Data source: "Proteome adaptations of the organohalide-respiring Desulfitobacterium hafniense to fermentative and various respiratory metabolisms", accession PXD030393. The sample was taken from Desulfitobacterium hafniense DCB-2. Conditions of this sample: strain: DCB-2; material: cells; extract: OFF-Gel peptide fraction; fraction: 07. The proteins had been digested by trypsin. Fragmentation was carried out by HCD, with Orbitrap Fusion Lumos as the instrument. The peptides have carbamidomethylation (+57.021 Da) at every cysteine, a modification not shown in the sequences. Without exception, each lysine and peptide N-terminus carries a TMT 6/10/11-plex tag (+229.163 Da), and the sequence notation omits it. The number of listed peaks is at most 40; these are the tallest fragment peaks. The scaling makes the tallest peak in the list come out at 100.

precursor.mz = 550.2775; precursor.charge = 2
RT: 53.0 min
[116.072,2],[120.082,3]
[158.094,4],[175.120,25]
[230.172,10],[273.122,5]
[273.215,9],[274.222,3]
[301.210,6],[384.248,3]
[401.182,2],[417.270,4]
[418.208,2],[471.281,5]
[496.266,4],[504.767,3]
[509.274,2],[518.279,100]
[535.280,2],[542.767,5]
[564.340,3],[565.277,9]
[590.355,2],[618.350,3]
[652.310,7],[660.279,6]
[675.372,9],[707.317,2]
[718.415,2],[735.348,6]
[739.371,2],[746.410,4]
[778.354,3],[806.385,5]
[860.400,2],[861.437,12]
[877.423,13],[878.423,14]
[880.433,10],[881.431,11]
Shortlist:
1. AM[Oxidation]SFGADR 0.99
Molecular formula: C43[13C]4H75N12[15N]O15S; Monoisotopic mass: 1098.5331 Da; Precursor error: +6.7 ppm; Matched intensity: 71%; Cleavages seen: 6 of 7; Observed mass: 1098.540 Da; Stretches of unproven order: A6-D7
Labelled peaks:
imm F: 120.08
y1-NH3: 158.09
y1: 175.12
tag ion: 230.17
y2-NH3: 273.12
a1: 273.22
b1: 301.21
b2-CH4SO: 384.25
y4-NH3: 401.18
y4: 418.21
b3-CH4SO: 471.28
prec-CH4SO++: 518.28
b3: 535.28
y5: 565.28
b4-CH4SO: 618.35
y6: 652.31
b5-CH4SO: 675.37
y7-CH4SO: 735.35
b5: 739.37
b6-CH4SO: 746.41
b7-CH4SO: 861.44